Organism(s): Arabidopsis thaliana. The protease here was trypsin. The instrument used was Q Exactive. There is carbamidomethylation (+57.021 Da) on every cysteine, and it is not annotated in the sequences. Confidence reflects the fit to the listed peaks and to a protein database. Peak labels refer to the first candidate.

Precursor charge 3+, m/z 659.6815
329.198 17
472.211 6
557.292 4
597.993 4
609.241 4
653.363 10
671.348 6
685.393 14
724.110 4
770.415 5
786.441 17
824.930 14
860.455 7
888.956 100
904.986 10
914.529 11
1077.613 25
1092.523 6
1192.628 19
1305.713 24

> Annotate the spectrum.
685.393 y7, 786.441 y8 +T, 914.529 y9 +K, 1077.613 y10 +Y, 1192.628 y11 +D, 1305.713 y12 +L, 653.363 y12^2+, 824.930 y15^2+ +DEV, 860.455 y16^2+ +A, 888.956 y17^2+ +G

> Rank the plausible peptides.
#1 SLGADEVLDYKTPEGAALK: 99%

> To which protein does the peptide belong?
Chloroplast envelope quinone oxidoreductase homolog (CEQORH, Q9SV68), residues 197 to 215; the same sequence is also encoded elsewhere (other genes: 3).